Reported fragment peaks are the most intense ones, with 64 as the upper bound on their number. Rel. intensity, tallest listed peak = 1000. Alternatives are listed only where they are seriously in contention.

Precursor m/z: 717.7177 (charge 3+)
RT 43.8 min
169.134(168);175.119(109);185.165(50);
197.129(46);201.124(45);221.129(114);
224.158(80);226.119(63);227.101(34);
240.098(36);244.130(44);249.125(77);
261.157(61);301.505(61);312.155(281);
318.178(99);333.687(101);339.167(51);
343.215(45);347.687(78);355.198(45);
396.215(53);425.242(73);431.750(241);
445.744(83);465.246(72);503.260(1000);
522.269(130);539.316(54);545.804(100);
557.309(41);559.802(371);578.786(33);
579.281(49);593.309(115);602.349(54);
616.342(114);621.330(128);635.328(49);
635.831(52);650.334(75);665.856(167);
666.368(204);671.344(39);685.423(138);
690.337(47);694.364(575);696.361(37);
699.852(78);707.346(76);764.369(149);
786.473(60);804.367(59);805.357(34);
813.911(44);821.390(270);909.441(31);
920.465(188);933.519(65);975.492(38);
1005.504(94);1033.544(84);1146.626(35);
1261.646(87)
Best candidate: LADRTHPVDLLVNNAGFGNK
Confidence: very strong, 99%
Other candidates: none close
Modified residues: none
Molecular formula: C94H151N29O29
Theoretical neutral mass: 2150.1232 Da
Precursor error: +3.7 ppm
Share of listed intensity explained: 64%
Bonds covered: 14 of 19
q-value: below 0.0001
Residues the ladder does not order: L1-T5, N19-K20
Peak identities: 169.134 [internal PV-CO] | 197.129 [internal PV] | 244.130 [y(2)-NH3] | 261.157 [y(2)] | 312.155 [internal PVD] | 318.178 [y(3)] | 339.167 [b(6)-NH3²⁺] | 347.687 [b(6)²⁺] | 396.215 [b(7)²⁺] | 425.242 [internal PVDL] | 445.744 [b(8)²⁺] | 465.246 [y(4)] | 503.260 [b(9)²⁺] | 522.269 [y(5)] | 557.309 [b(5)] | 559.802 [b(10)²⁺] | 593.309 [y(6)] | 616.342 [b(11)²⁺] | 666.368 [a(6)] | 694.364 [b(6)] | 707.346 [y(7)] | 804.367 [y(8)-NH3] | 821.390 [y(8)] | 920.465 [y(9)] | 975.492 [y(18)-NH3²⁺] | 1005.504 [b(9)] | 1033.544 [y(10)] | 1146.626 [y(11)] | 1261.646 [y(12)]

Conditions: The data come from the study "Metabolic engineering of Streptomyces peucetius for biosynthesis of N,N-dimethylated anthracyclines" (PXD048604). Sample origin: Streptomyces peucetius subsp. caesius. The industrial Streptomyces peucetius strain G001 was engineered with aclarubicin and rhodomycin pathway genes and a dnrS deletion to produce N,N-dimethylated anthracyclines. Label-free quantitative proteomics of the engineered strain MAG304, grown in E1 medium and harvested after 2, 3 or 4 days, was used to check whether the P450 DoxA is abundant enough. Digestion of the proteins employed trypsin. The peptide ions were fragmented by HCD; the mass spectrometer was Q Exactive HF.